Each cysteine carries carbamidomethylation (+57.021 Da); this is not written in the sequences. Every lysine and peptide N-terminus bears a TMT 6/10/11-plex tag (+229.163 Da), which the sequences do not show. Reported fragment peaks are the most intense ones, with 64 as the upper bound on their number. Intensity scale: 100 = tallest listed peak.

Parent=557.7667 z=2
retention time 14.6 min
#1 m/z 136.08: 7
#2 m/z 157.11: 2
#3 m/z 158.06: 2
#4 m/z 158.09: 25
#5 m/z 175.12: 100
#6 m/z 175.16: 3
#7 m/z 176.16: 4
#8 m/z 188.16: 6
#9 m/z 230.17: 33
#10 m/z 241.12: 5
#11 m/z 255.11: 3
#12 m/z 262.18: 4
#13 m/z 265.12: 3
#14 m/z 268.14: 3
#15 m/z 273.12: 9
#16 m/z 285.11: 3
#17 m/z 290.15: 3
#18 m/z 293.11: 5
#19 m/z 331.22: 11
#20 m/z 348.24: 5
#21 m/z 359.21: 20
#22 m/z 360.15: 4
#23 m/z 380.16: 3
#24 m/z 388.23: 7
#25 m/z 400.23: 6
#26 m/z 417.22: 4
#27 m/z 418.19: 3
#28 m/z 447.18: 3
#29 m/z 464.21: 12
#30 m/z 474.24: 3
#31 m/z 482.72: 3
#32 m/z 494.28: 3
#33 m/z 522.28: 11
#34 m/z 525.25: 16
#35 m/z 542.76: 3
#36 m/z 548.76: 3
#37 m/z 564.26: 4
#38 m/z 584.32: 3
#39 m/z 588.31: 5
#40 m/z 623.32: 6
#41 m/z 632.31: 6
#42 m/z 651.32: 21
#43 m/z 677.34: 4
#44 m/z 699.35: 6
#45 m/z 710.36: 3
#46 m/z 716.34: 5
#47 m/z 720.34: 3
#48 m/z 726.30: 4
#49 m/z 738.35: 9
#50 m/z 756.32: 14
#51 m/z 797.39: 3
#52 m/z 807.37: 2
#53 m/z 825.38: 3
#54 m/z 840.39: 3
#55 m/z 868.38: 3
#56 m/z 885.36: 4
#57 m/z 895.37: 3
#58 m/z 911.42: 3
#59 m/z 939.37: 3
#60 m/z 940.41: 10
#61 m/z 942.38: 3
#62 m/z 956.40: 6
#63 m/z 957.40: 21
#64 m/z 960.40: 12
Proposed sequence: EYESSDR
Confidence: secure
Chemical formula: C43[13C]4H72N11[15N]O19; Precursor mass error: +4.2 ppm; Share of listed intensity explained: 64%; Source protein: Protein-glutamine gamma-glutamyltransferase K (Tgm1, Q9JLF6); Protein positions: 155-161; Organism: Mus musculus; Measured neutral mass: 1113.519 Da; Order not shown by the fragments: none
Peaks accounted for:
#1 m/z 136.08: 7 Y immonium
#2 m/z 157.11: 2 y1-H2O
#3 m/z 158.06: 2 none
#4 m/z 158.09: 25 y1-NH3
#5 m/z 175.12: 100 y1
#6 m/z 175.16: 3 none
#7 m/z 176.16: 4 none
#8 m/z 188.16: 6 none
#9 m/z 230.17: 33 cleaved tag
#10 m/z 241.12: 5 none
#11 m/z 255.11: 3 none
#12 m/z 262.18: 4 none
#13 m/z 265.12: 3 internal-YE-CO
#14 m/z 268.14: 3 none
#15 m/z 273.12: 9 y2-NH3
#16 m/z 285.11: 3 none
#17 m/z 290.15: 3 y2
#18 m/z 293.11: 5 internal-YE
#19 m/z 331.22: 11 a1
#20 m/z 348.24: 5 none
#21 m/z 359.21: 20 b1
#22 m/z 360.15: 4 y3-NH3
#23 m/z 380.16: 3 none
#24 m/z 388.23: 7 none
#25 m/z 400.23: 6 none
#26 m/z 417.22: 4 none
#27 m/z 418.19: 3 none
#28 m/z 447.18: 3 y4-NH3
#29 m/z 464.21: 12 y4
#30 m/z 474.24: 3 none
#31 m/z 482.72: 3 none
#32 m/z 494.28: 3 a2
#33 m/z 522.28: 11 b2
#34 m/z 525.25: 16 none
#35 m/z 542.76: 3 none
#36 m/z 548.76: 3 prec-H2O++
#37 m/z 564.26: 4 none
#38 m/z 584.32: 3 none
#39 m/z 588.31: 5 none
#40 m/z 623.32: 6 a3
#41 m/z 632.31: 6 none
#42 m/z 651.32: 21 b3
#43 m/z 677.34: 4 none
#44 m/z 699.35: 6 none
#45 m/z 710.36: 3 a4
#46 m/z 716.34: 5 none
#47 m/z 720.34: 3 b4-H2O
#48 m/z 726.30: 4 none
#49 m/z 738.35: 9 b4
#50 m/z 756.32: 14 y6
#51 m/z 797.39: 3 a5
#52 m/z 807.37: 2 b5-H2O
#53 m/z 825.38: 3 b5
#54 m/z 840.39: 3 none
#55 m/z 868.38: 3 none
#56 m/z 885.36: 4 none
#57 m/z 895.37: 3 none
#58 m/z 911.42: 3 none
#59 m/z 939.37: 3 none
#60 m/z 940.41: 10 b6
#61 m/z 942.38: 3 none
#62 m/z 956.40: 6 none
#63 m/z 957.40: 21 none
#64 m/z 960.40: 12 none

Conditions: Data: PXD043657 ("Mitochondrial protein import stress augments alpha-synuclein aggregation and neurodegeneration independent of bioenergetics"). Species: Mus musculus. Conditions of this sample: material: spinal cord, Triton X-100 insoluble fraction; extract: 0.5% Triton X-100 insoluble fraction. The digest was prepared with trypsin. Analysis was carried out on Orbitrap Fusion Lumos.